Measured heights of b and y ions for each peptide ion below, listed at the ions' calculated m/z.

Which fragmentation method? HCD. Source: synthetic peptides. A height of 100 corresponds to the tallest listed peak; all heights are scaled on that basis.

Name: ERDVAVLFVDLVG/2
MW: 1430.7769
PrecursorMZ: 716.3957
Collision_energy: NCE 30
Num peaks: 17
175.1077 19 y2
288.1918 2 y3
335.6796 2 b6++
392.2216 20 b7++
401.1779 1 b3
465.7558 45 b8++
500.2463 3 b4
515.2900 19 b9++
571.2834 8 b5
572.8035 18 b10++
629.3455 1 b11++
670.3519 46 b6
783.4359 76 b7
930.5043 41 b8
1029.5728 11 b9
1144.5997 100 b10
1257.6837 30 b11

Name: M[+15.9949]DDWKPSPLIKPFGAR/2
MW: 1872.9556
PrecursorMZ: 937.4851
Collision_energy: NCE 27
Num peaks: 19
175.1190 3 y1
263.0696 5 b2
378.0966 21 b3
499.8109 2 y9++
547.2987 12 y5
564.1759 17 b4
591.8533 7 y11++
655.9008 15 y12++
675.3937 9 y6
692.2708 6 b5
748.9404 28 y13++
788.4777 3 y7
806.4539 15 y14++
998.6146 9 y9
1085.6466 3 y10
1182.6993 100 y11
1199.5765 3 b10
1310.7943 6 y12
1327.6715 4 b11

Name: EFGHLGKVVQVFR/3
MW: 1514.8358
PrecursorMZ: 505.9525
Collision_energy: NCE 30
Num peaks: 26
175.1190 22 y1
275.1608 2 y4++
277.1183 4 b2
322.1874 19 y2
324.6950 8 y5++
421.2558 49 y3
434.7374 4 b8++
438.2767 3 y7++
466.7874 26 y8++
471.1987 6 b4
484.2716 4 b9++
523.3295 32 y9++
548.3009 3 b10++
549.3143 100 y4
584.2827 5 b5
591.8589 9 y10++
620.3697 38 y11++
648.3828 65 y5
693.9039 6 y12++
747.4512 26 y6
769.3992 6 b7
868.4676 4 b8
875.5461 2 y7
932.5676 14 y8
967.5359 2 b9
1045.6517 5 y9

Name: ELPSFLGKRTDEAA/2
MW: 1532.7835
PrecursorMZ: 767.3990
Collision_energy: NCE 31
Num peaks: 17
161.0921 2 y2
243.1339 6 b2
554.2933 3 y10++
574.2871 2 b5
597.8093 3 y11++
622.8353 3 b11++
646.3357 100 y12++
662.3104 4 y6
687.3712 4 b6
702.8777 6 y13++
722.8752 4 b13++
790.4053 3 y7
847.4268 17 y8
960.5109 9 y9
1107.5793 5 y10
1194.6113 6 y11
1291.6641 16 y12

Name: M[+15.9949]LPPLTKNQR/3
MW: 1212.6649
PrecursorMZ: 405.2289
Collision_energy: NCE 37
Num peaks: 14
175.1190 71 y1
261.1267 5 b2
273.1613 5 y4++
303.1775 16 y2
323.6852 7 y5++
358.1795 2 b3
417.2205 62 y3
428.7536 60 y7++
455.2323 1 b4
477.2800 24 y8++
545.3154 49 y4
646.3631 100 y5
759.4471 48 y6
856.4999 81 y7

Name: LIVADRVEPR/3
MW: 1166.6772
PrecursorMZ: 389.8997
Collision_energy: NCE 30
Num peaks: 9
175.1190 8 y1
227.1754 6 b2
272.1717 51 y2
328.6956 11 y5++
386.2090 2 y6++
421.7276 14 y7++
471.2618 100 y8++
500.2827 3 y4
527.8038 25 y9++

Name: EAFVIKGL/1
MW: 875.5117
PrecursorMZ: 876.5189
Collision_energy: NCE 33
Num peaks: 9
201.0870 21 b2
317.2183 53 y3
348.1554 100 b3
430.3024 20 y4
447.2238 66 b4
529.3708 4 y5
560.3079 11 b5
676.4392 2 y6
745.4243 10 b7

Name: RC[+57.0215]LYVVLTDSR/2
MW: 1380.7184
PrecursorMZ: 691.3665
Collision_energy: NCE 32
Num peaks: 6
175.1190 6 y1
262.1510 100 y2
692.3549 6 b5
791.4233 6 b6
1120.5819 47 b9
1225.6245 6 y10

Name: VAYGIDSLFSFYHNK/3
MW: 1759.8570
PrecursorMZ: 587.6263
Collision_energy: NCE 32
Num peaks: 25
147.1128 14 y1
171.1128 86 b2
261.1557 41 y2
334.1761 12 b3
354.6768 3 y5++
391.1976 5 b4
398.2146 48 y3
471.7271 11 y7++
528.2691 4 y8++
561.2780 37 y4
571.7851 6 y9++
619.3086 3 b6
629.2986 16 y10++
685.8406 8 y11++
706.3406 4 b7
708.3464 32 y5
714.3513 31 y12++
795.3784 83 y6
795.8830 20 y13++
942.4468 100 y7
1055.5309 20 y8
1142.5629 32 y9
1257.5898 55 y10
1370.6740 2 y11
1427.6954 10 y12

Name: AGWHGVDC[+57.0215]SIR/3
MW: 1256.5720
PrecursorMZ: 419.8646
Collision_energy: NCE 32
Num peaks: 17
129.0659 15 b2
175.1190 42 y1
268.1365 8 y4++
288.2030 25 y2
362.1641 4 b7++
375.2350 66 y3
472.2244 99 y8++
509.2256 8 b5
535.2657 67 y4
565.2640 4 y9++
593.7747 19 y10++
608.2939 10 b6
650.2927 42 y5
723.3209 14 b7
749.3610 14 y6
806.3825 100 y7
943.4414 15 y8

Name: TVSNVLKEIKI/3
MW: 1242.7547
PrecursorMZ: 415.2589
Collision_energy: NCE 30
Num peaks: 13
132.1019 60 y1
201.1234 40 b2
260.1969 100 y2
373.2809 13 y3
421.7891 10 y7++
478.8106 13 y8++
501.2667 3 b5
502.3235 10 y4
522.3266 87 y9++
571.8608 17 y10++
630.4185 33 y5
743.5026 37 y6
842.5710 17 y7